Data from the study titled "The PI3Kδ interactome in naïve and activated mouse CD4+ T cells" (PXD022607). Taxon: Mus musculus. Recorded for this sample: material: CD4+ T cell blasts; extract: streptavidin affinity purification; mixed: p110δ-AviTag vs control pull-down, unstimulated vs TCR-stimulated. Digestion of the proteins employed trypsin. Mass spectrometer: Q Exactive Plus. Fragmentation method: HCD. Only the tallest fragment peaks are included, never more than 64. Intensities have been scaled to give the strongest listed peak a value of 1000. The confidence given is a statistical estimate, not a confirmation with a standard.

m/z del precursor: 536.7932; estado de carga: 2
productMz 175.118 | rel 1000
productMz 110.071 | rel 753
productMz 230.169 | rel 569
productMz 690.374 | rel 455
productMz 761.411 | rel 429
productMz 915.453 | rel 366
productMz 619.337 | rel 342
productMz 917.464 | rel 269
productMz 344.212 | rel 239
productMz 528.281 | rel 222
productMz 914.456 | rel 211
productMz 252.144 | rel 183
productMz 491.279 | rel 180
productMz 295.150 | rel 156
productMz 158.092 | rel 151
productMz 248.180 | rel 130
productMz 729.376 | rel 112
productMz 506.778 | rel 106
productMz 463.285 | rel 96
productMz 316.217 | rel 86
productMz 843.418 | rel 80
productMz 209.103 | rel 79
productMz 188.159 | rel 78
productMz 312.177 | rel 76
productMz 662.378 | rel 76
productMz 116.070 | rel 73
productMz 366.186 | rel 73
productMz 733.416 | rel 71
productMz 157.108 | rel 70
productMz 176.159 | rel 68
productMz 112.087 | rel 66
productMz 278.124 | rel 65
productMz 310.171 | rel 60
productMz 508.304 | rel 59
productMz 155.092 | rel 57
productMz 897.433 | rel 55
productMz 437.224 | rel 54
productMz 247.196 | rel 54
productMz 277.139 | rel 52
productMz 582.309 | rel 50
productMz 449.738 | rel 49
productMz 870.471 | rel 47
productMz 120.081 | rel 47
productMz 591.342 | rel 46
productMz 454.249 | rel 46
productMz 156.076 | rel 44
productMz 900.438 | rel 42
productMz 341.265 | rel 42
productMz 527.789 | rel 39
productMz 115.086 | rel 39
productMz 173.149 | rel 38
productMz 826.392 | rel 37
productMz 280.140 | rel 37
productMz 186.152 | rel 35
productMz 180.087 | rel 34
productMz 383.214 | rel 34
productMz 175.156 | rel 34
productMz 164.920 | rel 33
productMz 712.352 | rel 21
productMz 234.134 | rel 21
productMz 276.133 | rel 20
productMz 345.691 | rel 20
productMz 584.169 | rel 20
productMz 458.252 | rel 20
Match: (tmt)-NFQAAHR (prob. 99%)
Modified residues: a TMT 6/10/11-plex tag on the N-terminus
Elemental formula: C44[13C]4H74N15[15N]O12
Calculated mass: 1071.5777 Da
Explained intensity: 70%
Backbone bonds with an ion: 6 of 6
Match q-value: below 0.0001
Protein: PC4 and SFRS1-interacting protein (Psip1, Q99JF8)
Protein positions: 291-297
Order not shown by the fragments: none
Explained peaks: imm(H) = 110.071; imm(R-NH3) = 112.087; imm(F) = 120.081; y1-H2O = 157.108; y1-NH3 = 158.092; y1 = 175.118; int AH = 209.103; tag ion = 230.169; int FQ = 276.133; int AAH = 280.140; y2-NH3 = 295.150; y2 = 312.177; a1 = 316.217; b1 = 344.212; y3-NH3 = 366.186; y3 = 383.214; y4-NH3 = 437.224; b6²⁺ = 449.738; y4 = 454.249; a2 = 463.285; b2 = 491.279; precursor-H2O²⁺ = 527.789; precursor-NH3²⁺ = 528.281; y5 = 582.309; a3 = 591.342; b3 = 619.337; a4 = 662.378; b4 = 690.374; y6-NH3 = 712.352; y6 = 729.376; a5 = 733.416; b5 = 761.411